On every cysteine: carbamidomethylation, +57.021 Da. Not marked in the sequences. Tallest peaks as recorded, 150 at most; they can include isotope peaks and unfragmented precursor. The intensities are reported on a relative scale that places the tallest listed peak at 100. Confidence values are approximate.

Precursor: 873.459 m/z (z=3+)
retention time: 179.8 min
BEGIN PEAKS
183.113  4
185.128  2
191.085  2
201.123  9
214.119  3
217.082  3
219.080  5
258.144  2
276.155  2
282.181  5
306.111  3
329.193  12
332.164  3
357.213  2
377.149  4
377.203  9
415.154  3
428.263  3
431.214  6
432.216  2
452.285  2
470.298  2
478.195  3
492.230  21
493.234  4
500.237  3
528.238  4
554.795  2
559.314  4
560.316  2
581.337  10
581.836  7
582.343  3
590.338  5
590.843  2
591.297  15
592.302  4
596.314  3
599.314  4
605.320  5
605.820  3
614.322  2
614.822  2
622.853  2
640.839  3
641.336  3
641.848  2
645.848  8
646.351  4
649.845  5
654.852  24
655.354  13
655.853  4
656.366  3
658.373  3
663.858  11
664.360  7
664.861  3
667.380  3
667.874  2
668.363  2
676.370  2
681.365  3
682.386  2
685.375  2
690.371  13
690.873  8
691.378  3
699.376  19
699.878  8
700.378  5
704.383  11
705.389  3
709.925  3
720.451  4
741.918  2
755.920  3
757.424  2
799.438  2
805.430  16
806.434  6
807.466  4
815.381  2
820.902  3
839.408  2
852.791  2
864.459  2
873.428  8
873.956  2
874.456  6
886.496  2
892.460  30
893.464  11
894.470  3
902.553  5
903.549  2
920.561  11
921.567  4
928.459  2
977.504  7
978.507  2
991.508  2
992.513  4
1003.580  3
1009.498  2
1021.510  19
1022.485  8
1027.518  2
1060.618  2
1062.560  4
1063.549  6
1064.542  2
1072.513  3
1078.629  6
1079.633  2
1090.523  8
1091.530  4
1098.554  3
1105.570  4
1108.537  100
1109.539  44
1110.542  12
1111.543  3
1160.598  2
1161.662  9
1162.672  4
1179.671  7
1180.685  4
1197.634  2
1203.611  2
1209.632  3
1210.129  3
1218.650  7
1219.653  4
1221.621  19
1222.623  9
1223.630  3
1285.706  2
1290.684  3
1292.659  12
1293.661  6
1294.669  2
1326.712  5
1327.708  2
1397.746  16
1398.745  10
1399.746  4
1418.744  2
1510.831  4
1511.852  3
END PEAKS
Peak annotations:
m/z 276.155: y2 +EK
m/z 377.203: y3 +T
m/z 492.230: y4 +D
m/z 591.297: y5 +V
m/z 704.383: y6 +L
m/z 805.430: y7 +T
m/z 892.460: y8 +S
m/z 1021.510: y9 +E
m/z 1108.537: y10 +S
m/z 1221.621: y11 +I
m/z 1292.659: y12 +A
m/z 1209.632: y23 2+
m/z 201.123: b2 +VT
m/z 357.213: b4 +VG
m/z 470.298: b5 +I
m/z 807.466: b8 +LHS
m/z 920.561: b9 +L
m/z 1078.629: b11 +TG
m/z 1179.671: b12 +T
m/z 590.338: b12 2+
m/z 1326.712: b13 +M(+15.99)
m/z 663.858: b13 2+
m/z 1397.746: b14 +A
m/z 699.376: b14 2+
m/z 1510.831: b15 +I
m/z 755.920: b15 2+
m/z 799.438: b16 2+ +S
m/z 258.144: y2-H2O
m/z 1090.523: y10-H2O
m/z 1203.611: y11-H2O
m/z 1009.498: y19-H2O 2+
m/z 183.113: b2-H2O
m/z 282.181: b3-H2O
m/z 452.285: b5-H2O
m/z 902.553: b9-H2O
m/z 1060.618: b11-H2O
m/z 1161.662: b12-H2O
m/z 581.337: b12-H2O 2+
m/z 654.852: b13-H2O 2+
m/z 690.371: b14-H2O 2+
m/z 185.128: int AI
m/z 191.085: int M(+15.99)A-CO
m/z 217.082: int SE
m/z 219.080: int M(+15.99)A
m/z 306.111: int GTM(+15.99)
m/z 332.164: int M(+15.99)AI
m/z 377.149: int GTM(+15.99)A
m/z 431.214: int ESTL
m/z 432.216: int ESTL iso1
m/z 493.234: y4 iso1
m/z 581.836: b12-H2O 2+ iso1
m/z 582.343: b12-H2O 2+ iso2
m/z 590.843: b12 2+ iso1
m/z 592.302: y5 iso1
m/z 655.354: b13-H2O 2+ iso1
m/z 655.853: b13-H2O 2+ iso2
m/z 664.360: b13 2+ iso1
m/z 664.861: b13 2+ iso2
m/z 690.873: b14-H2O 2+ iso1
m/z 691.378: b14-H2O 2+ iso2
m/z 699.878: b14 2+ iso1
m/z 700.378: b14 2+ iso2
m/z 705.389: y6 iso1
m/z 806.434: y7 iso1
m/z 893.464: y8 iso1
m/z 894.470: y8 iso2
m/z 903.549: b9-H2O iso1
m/z 921.567: b9 iso1
m/z 1079.633: b11 iso1
m/z 1091.530: y10-H2O iso1
m/z 1109.539: y10 iso1
m/z 1110.542: y10 iso2
m/z 1111.543: y10 iso3
m/z 1162.672: b12-H2O iso1
m/z 1180.685: b12 iso1
m/z 1210.129: y23 2+ iso1
m/z 1222.623: y11 iso1
m/z 1223.630: y11 iso2
m/z 1293.661: y12 iso1
m/z 1294.669: y12 iso2
m/z 1327.708: b13 iso1
m/z 1398.745: b14 iso1
m/z 1399.746: b14 iso2
Interpretation: VTVGILHSLTGTM(+15.99)AISESTLVDTEK (confident, 99%)
Mods: oxidation on M13 | Elemental formula: C112H192N28O41S | Monoisotopic mass: 2617.3520 Da | Bond coverage: 18 of 24 | Neutral mass: 2617.355 Da | Stretches of unproven order: V1-T2, V3-G4, L6-S8, T10-G11, E24-K25

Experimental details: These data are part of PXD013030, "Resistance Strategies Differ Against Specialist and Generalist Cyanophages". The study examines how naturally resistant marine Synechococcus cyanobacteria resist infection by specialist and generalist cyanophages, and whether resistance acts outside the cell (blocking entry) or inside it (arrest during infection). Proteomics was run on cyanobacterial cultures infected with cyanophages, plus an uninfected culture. Proteins were proteolysed with trypsin. Note that the data were acquired on Q Exactive with HCD fragmentation.